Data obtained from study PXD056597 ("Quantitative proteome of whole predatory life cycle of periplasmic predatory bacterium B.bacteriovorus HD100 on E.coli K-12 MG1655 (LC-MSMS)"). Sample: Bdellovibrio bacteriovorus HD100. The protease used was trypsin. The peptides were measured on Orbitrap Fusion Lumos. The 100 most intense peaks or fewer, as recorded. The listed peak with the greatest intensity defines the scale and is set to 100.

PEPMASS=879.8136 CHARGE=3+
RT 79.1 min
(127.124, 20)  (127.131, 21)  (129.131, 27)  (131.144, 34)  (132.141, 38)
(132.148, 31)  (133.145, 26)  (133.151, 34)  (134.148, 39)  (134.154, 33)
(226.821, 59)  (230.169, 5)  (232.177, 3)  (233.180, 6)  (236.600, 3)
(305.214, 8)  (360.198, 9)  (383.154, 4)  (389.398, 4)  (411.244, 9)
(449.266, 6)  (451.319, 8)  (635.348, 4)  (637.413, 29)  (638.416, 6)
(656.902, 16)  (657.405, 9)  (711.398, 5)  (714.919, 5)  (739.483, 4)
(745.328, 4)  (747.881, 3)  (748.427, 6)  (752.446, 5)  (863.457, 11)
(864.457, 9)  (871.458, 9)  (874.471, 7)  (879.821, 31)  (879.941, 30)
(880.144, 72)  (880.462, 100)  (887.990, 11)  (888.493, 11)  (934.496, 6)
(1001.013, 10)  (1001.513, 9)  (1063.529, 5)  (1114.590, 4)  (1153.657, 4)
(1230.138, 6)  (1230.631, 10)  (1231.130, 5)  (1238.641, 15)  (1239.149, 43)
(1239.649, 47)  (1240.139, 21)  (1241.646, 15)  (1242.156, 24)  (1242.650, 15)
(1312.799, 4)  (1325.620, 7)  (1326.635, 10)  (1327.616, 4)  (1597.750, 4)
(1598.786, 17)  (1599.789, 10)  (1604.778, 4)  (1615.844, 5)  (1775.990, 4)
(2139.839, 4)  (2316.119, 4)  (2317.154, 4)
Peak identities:
mz,ion
411.244,y3 +HVR
637.413,y5 +LI
752.446,y6 +D
1312.799,y8 +QK[TMTpro]
656.902,y8²⁺
887.990,y12²⁺
449.266,b2 +[TMTpro]-GS
635.348,b3 +W
748.427,b4 +L
863.457,b5 +D
934.496,b6 +A
1063.529,b7 +E
1325.620,b9 +FD
1001.013,b12²⁺ +QK[TMTpro]D
305.214,cleaved tag
127.124,reporter
127.131,reporter
129.131,reporter
131.144,reporter
132.141,reporter
132.148,reporter
133.145,reporter
133.151,reporter
134.148,reporter
134.154,reporter
638.416,y5+i
657.405,y8²⁺+i
864.457,b5+i
888.493,y12²⁺+i
1001.513,b12²⁺+i
Candidate: [TMTpro]-GSWLDAEFDQK[TMTpro]DLIHVR, very high, 99%
Modified residues: a TMTpro tag on the N-terminus and a TMTpro tag on K11 | Theoretical neutral mass: 2636.4208 Da | Share of listed intensity explained: 43% | Bonds covered: 10 of 16 | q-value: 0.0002 | Neutral mass: 2636.419 Da